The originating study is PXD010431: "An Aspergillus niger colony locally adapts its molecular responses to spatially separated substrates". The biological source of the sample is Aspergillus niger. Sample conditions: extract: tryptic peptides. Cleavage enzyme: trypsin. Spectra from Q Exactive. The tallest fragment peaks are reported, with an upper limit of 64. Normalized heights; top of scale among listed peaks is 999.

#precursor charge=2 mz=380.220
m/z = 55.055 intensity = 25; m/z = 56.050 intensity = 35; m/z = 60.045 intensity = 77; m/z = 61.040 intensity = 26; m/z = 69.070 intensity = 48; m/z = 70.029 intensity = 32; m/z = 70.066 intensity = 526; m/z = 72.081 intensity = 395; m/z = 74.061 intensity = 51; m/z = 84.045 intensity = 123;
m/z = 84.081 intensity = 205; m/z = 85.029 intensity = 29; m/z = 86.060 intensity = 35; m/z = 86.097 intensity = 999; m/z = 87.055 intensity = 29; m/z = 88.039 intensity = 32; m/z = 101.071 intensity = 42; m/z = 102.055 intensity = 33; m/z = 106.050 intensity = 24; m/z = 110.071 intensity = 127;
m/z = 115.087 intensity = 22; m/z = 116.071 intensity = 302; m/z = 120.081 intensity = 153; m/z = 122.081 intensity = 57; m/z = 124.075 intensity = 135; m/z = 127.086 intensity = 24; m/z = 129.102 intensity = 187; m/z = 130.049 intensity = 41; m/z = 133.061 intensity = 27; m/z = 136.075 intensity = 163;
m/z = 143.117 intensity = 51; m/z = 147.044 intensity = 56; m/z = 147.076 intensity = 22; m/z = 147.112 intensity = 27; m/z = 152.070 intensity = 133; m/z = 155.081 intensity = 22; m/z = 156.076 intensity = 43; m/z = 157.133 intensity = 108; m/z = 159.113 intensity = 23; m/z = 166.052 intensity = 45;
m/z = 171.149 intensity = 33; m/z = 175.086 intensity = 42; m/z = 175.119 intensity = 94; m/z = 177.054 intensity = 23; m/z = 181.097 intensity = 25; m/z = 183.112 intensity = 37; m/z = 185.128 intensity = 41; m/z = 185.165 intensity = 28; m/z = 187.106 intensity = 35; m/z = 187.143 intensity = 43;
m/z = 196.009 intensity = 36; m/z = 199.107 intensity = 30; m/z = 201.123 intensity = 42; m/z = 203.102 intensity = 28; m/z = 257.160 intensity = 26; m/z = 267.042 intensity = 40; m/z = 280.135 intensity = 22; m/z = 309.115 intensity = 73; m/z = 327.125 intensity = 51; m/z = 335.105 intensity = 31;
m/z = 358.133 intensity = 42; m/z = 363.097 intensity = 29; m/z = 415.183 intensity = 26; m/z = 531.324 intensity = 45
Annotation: none made
Hits: none found
Neutral mass: 758.425 Da